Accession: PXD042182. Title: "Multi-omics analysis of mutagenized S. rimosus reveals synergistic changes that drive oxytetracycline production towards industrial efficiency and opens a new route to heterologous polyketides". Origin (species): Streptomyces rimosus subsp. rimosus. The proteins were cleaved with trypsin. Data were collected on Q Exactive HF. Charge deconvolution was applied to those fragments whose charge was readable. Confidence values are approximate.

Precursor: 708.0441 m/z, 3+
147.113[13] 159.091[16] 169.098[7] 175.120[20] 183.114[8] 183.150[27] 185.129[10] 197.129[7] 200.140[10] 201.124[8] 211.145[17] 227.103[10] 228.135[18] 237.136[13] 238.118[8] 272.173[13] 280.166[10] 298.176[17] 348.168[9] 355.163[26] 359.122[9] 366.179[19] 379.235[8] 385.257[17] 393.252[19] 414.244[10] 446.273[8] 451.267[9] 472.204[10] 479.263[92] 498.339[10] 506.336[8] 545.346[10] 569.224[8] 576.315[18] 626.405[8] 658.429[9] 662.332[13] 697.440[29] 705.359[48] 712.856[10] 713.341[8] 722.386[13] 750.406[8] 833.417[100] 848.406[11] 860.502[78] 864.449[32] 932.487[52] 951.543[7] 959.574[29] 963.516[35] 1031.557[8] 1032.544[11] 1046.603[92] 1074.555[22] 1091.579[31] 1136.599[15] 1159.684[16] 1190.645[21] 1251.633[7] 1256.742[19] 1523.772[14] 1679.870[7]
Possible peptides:
- HVEIPEQVVQVNDEIFVK, probability 99%
Calculated monoisotopic mass: 2121.1106 Da; Precursor mass error: -0.1 ppm; Intensity explained: 54%; Bond coverage: 14 of 17
Assignments: {"147.113": "y1", "183.150": "internal IP-CO", "197.129": "y3²⁺", "200.140": "internal QV-CO", "211.145": "internal IP", "227.103": "internal PE", "228.135": "internal QV", "237.136": "b2", "348.168": "b3-H2O", "355.163": "internal PEQ", "359.122": "internal NDE", "366.179": "b3", "393.252": "y3", "451.267": "a4", "472.204": "internal NDEI", "479.263": "b4", "506.336": "y4", "576.315": "b5", "705.359": "b6", "750.406": "y6", "833.417": "b7", "864.449": "y7", "932.487": "b8", "963.516": "y8", "1031.557": "b9", "1074.555": "y9-NH3", "1091.579": "y9", "1190.645": "y10"}